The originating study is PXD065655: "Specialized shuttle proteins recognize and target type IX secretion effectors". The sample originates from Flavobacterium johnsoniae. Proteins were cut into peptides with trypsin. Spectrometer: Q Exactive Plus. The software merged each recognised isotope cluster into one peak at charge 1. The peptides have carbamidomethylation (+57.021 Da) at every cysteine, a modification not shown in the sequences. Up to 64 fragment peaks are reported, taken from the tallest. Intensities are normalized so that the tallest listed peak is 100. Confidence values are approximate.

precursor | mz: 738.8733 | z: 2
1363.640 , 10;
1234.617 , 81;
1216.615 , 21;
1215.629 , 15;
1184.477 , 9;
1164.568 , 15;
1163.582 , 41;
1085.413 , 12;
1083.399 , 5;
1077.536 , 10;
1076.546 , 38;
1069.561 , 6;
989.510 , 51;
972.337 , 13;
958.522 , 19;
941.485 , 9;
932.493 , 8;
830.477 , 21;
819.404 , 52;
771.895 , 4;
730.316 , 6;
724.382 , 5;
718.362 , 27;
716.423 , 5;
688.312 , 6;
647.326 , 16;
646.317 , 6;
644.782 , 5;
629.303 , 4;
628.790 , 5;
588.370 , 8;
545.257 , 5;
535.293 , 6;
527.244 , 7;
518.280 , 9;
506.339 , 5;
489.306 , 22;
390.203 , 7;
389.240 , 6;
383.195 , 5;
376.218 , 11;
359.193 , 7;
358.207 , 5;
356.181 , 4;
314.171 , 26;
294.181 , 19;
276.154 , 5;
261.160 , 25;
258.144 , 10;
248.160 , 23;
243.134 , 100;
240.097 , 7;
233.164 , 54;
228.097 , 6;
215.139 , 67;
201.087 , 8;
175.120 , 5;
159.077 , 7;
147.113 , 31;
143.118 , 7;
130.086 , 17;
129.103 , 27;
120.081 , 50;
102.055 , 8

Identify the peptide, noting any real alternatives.
IEASSGLTAEEIEK (0.99)

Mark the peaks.
243.134	b_2
1234.617	y_12
215.139	a_2
819.404	y_7
989.510	y_9
1163.582	y_11
1076.546	y_10
147.113	y_1
718.362	y_6
129.103	y_1-H2O
314.171	b_3
1216.615	y_12-H2O
130.086	y_1-NH3
647.326	y_5
258.144	y_2-H2O
1363.640	y_13
518.280	y_4
932.493	y_8
201.087	int. EA
102.055	imm. E
527.244	b_6-H2O
159.077	int. AS
359.193	int. SGLT
389.240	y_3
276.154	y_2
383.195	b_4-H2O
545.257	b_6